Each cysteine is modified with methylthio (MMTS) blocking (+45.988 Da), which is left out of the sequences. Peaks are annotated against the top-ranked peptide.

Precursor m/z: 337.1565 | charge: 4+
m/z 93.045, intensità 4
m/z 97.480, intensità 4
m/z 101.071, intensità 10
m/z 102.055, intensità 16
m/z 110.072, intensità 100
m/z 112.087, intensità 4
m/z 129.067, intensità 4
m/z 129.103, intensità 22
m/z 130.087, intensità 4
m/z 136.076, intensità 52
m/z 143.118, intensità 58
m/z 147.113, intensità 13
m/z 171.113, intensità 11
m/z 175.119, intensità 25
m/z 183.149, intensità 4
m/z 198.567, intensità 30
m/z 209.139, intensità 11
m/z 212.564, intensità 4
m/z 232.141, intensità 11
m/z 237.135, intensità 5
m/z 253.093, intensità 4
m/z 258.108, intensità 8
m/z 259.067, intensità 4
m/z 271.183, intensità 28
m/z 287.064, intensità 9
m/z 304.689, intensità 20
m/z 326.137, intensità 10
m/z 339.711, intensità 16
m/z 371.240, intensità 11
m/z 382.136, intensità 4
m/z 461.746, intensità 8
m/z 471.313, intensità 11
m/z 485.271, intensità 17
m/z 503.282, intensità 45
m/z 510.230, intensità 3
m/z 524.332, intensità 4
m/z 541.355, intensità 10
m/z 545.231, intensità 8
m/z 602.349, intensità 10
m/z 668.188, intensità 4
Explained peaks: 175.12 = y1 +R, 541.36 = y4 +PIR, 271.18 = y4(2+), 339.71 = y5(2+) +H, 461.75 = y7(2+) +ED, 287.06 = b2 +HC, 212.56 = b3(2+) +H, 668.19 = b5 +ED, 524.33 = y4-NH3, 259.07 = a2, 382.14 = internal HED, 102.06 = E immonium, 110.07 = H immonium, 112.09 = R-NH3 immonium
Sequence: HCHEDHPIRR
Confidence: 99%
Modifications: only the fixed ones
Molecular formula: C54H84N22O15S2
Monoisotopic mass: 1344.5928 Da
Precursor mass error: +3.0 ppm
Explained intensity: 38%
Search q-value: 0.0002
Species: Saccharomyces cerevisiae
Precursor neutral mass: 1344.597 Da
Order not fixed by the main ion series: H1-C2, E4-D5, P7-R9

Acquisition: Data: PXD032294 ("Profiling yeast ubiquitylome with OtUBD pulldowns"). The sample comes from Saccharomyces cerevisiae. Sample conditions: material: whole cell lysate, affinity pulldown eluate; medium: YPD; time: mid-exponential phase. The digestion used trypsin. Data acquired on Q Exactive.